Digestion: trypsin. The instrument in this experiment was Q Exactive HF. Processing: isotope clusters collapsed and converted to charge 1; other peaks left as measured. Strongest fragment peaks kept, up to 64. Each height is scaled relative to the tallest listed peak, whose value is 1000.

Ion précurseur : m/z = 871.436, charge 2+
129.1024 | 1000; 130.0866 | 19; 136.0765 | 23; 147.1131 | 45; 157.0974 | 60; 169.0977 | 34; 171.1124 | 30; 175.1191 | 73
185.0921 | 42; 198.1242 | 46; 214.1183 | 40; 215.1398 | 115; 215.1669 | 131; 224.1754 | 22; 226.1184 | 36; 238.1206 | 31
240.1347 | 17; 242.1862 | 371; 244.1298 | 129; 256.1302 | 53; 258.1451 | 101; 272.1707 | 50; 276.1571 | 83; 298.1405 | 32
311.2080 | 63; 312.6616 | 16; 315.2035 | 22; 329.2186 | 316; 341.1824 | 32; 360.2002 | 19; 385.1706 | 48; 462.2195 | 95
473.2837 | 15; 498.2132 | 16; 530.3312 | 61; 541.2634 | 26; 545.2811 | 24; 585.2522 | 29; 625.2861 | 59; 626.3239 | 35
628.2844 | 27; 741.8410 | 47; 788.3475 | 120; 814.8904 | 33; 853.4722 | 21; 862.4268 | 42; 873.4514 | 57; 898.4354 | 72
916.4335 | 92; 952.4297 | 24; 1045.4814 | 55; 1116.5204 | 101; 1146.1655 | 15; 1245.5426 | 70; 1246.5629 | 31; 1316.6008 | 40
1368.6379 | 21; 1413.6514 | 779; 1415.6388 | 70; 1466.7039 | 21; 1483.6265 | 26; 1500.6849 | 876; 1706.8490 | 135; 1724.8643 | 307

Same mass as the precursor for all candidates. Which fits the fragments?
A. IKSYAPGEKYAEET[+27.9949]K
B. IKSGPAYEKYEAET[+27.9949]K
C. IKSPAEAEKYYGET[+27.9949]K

C.

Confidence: fairly confident
Marked peaks: {"129.1024": "y1-H2O", "130.0866": "y1-NH3", "136.0765": "immonium Y", "147.1131": "y1", "157.0974": "internal SP-CO", "169.0977": "internal PA", "185.0921": "internal SP", "224.1754": "b2-H2O", "238.1206": "internal SPA-H2O", "242.1862": "b2", "256.1302": "internal SPA", "258.1451": "y2-H2O", "276.1571": "y2", "298.1405": "internal PAE", "311.2080": "b3-H2O", "329.2186": "b3", "385.1706": "internal SPAE", "462.2195": "y4", "625.2861": "y5", "741.8410": "y13-H2O²⁺", "788.3475": "y6", "814.8904": "y14²⁺", "862.4268": "precursor-H2O²⁺", "898.4354": "y7-H2O", "916.4335": "y7", "1045.4814": "y8", "1116.5204": "y9", "1316.6008": "y11", "1413.6514": "y12", "1466.7039": "b13", "1500.6849": "y13"}